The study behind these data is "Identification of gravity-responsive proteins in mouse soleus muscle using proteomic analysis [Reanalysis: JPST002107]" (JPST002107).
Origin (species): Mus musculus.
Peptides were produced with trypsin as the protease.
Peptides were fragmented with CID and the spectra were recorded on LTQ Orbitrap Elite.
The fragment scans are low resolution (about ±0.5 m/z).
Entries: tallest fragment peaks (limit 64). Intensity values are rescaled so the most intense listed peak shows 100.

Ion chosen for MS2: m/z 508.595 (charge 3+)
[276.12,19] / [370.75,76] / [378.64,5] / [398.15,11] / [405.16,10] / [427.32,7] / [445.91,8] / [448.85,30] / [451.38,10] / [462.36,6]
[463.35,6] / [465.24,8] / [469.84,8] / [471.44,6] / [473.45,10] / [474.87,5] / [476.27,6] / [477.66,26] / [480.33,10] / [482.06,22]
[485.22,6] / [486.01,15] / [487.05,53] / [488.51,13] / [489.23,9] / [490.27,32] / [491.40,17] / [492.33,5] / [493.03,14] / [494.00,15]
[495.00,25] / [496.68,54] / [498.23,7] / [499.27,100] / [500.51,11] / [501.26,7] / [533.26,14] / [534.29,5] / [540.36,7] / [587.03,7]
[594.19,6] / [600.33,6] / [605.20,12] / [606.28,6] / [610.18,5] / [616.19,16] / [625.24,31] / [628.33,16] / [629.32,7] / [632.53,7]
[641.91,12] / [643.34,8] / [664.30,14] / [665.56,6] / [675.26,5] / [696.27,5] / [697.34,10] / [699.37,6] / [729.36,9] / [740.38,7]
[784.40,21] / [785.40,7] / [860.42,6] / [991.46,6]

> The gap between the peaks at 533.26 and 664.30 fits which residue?
Observed difference: 131.04. Matching residue: methionine (M). Residue mass: 131.04.

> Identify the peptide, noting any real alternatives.
#1 RITQETMMKETR (prob. 99%)

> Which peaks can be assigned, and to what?
276.12 [y(2)] | 398.15 [y(6)++] | 405.16 [y(3)] | 448.85 [y(7)++] | 496.68 [b(8)++] | 499.27 [b(4)] | 533.26 [y(4)] | 534.29 [y(4) iso1] | 600.33 [a(5)] | 625.24 [b(10)++] | 628.33 [b(5)] | 629.32 [b(5) iso1] | 664.30 [y(5)] | 729.36 [b(6)] | 860.42 [b(7)] | 991.46 [b(8)]

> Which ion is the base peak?
That's b(4) at m/z 499.27, in other words the first 4 residues (RITQ), charge 1+.

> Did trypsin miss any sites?
missed=2; after R1 and K9.